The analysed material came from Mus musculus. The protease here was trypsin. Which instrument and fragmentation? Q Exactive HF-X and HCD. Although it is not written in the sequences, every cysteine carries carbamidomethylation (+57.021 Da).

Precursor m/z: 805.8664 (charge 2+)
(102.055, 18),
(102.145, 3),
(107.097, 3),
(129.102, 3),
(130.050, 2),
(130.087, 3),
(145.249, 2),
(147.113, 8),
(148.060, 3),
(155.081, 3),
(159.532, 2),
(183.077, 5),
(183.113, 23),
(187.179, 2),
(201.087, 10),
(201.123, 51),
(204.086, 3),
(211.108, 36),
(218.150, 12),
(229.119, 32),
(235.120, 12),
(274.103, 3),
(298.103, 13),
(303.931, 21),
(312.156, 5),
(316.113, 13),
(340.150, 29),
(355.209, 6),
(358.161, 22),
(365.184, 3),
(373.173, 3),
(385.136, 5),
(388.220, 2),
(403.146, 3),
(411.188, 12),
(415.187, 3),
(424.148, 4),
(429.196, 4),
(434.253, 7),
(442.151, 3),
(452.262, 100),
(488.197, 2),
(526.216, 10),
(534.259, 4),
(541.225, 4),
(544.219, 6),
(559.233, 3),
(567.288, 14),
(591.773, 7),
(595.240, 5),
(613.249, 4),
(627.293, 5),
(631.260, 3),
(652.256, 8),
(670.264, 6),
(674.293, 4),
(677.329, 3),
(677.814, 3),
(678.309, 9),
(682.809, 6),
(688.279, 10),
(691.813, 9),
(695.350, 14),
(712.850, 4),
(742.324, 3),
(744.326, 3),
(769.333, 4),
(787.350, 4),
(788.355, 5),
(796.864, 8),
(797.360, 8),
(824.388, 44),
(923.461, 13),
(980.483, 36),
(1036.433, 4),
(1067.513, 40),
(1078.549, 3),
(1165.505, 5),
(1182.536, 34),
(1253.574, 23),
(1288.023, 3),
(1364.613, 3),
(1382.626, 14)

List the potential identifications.
EVEADSGVEQDPHAK
Est. probability: 0.99

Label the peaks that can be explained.
452.262 is y4 | 201.123 is a2 | 824.388 is y7 | 1067.513 is y10 | 211.108 is b2-H2O | 980.483 is y9 | 1182.536 is y11 | 229.119 is b2 | 340.150 is b3-H2O | 1253.574 is y12 | 358.161 is b3 | 102.055 is a1 | 1382.626 is y13 | 695.350 is y6 | 567.288 is y5 | 316.113 is int. EAD | 298.103 is int. EAD-H2O | 923.461 is y8 | 218.150 is y2 | 235.120 is int. PH | 411.188 is b4-H2O | 201.087 is int. EA | 688.279 is b7 | 526.216 is b5-H2O | 691.813 is y13 2+ | 147.113 is y1 | 797.360 is parent-NH3 2+ | 796.864 is parent-H2O 2+ | 591.773 is y11 2+ | 434.253 is y4-H2O | 670.264 is b7-H2O | 682.809 is y13-H2O 2+ | 355.209 is y3 | 544.219 is b5 | 1165.505 is y11-NH3 | 627.293 is y12 2+ | 183.077 is int. EA-H2O | 787.350 is b8 | 769.333 is b8-H2O | 429.196 is b4 | 534.259 is y10 2+ | 613.249 is b6-H2O | 631.260 is b6 | 274.103 is int. ADS | 677.329 is y6-H2O | 129.102 is y1-H2O | 403.146 is int. EADS | 373.173 is int. SGVE | 130.087 is y1-NH3 | 1364.613 is y13-H2O

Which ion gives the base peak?
m/z 452.262, ion y4, the last 4 residues (PHAK), charge 1+.